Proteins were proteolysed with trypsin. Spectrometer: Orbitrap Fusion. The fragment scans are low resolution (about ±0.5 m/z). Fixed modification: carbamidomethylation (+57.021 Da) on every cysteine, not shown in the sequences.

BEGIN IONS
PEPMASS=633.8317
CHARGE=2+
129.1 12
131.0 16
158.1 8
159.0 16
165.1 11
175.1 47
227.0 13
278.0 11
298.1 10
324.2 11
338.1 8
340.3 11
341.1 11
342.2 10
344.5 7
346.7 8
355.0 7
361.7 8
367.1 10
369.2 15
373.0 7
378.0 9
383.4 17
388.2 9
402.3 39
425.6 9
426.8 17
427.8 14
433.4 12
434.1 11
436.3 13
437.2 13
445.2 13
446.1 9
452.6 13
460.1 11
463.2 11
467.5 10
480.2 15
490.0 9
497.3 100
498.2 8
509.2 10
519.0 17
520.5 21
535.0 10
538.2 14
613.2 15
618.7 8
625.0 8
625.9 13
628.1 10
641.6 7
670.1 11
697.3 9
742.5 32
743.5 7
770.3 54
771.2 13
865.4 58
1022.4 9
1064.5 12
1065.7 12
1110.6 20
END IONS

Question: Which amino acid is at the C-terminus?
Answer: The residue is arginine (R).

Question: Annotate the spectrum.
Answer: 175.1 -> y1+ +R | 497.3 -> y5+ | 697.3 -> y7+ +AE | 865.4 -> y9+ +PA | 433.4 -> y9++ | 159.0 -> b2+ +SA | 402.3 -> b4+ +SR | 770.3 -> b8+ | 158.1 -> y1-NH3+ | 131.0 -> a2+ | 1064.5 -> a12+ | 625.0 -> precursor-H2O++ | 498.2 -> y5+ isotope | 771.2 -> b8+ isotope

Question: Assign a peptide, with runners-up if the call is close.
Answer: SASRPAAEPPGAR
Est. probability: 99%

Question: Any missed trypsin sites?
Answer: There are none.

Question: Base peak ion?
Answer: The peak at m/z 497.3 is the ion y5+, which here means the last 5 residues (PPGAR), charge 1+.